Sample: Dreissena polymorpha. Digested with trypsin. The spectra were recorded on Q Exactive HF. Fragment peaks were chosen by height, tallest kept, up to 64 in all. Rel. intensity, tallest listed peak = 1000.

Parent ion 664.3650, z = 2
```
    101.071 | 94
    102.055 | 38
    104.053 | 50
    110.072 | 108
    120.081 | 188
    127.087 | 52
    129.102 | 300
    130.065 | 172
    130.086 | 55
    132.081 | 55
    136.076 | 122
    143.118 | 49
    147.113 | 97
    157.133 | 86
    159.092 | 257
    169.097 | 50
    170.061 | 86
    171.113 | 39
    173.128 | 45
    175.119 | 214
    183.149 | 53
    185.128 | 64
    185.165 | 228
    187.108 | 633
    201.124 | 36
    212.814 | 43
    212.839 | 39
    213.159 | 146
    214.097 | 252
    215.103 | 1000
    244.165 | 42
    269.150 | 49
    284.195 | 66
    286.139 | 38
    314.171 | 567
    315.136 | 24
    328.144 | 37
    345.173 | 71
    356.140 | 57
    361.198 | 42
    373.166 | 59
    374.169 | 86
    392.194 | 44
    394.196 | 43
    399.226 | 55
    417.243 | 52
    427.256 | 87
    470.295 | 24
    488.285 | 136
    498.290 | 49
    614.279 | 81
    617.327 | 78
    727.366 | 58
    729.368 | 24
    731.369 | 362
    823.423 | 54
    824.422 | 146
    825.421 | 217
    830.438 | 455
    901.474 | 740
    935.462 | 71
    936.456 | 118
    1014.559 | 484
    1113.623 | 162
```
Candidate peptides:
  DVVLAVNEALER [99%]
Modified residues: none
Formula: C57H98N16O20
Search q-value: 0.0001
Precursor neutral mass: 1326.715 Da
Order taken from the database: D1-V2, L10-E11
Labelled peaks:
* 175.119 = y1 +R
* 417.243 = y3 +LE
* 488.285 = y4 +A
* 617.327 = y5 +E
* 731.369 = y6 +N
* 830.438 = y7 +V
* 901.474 = y8 +A
* 1014.559 = y9 +L
* 1113.623 = y10 +V
* 215.103 = b2 +DV
* 314.171 = b3 +V
* 427.256 = b4 +L
* 498.290 = b5 +A
* 823.423 = b8-NH3
* 187.108 = a2
* 470.295 = a5
* 143.118 = internal AV-CO
* 157.133 = internal LA-CO
* 171.113 = internal AV
* 185.128 = internal LA
* 185.165 = internal VL-CO
* 213.159 = internal VL
* 284.195 = internal VLA
* 102.055 = imm E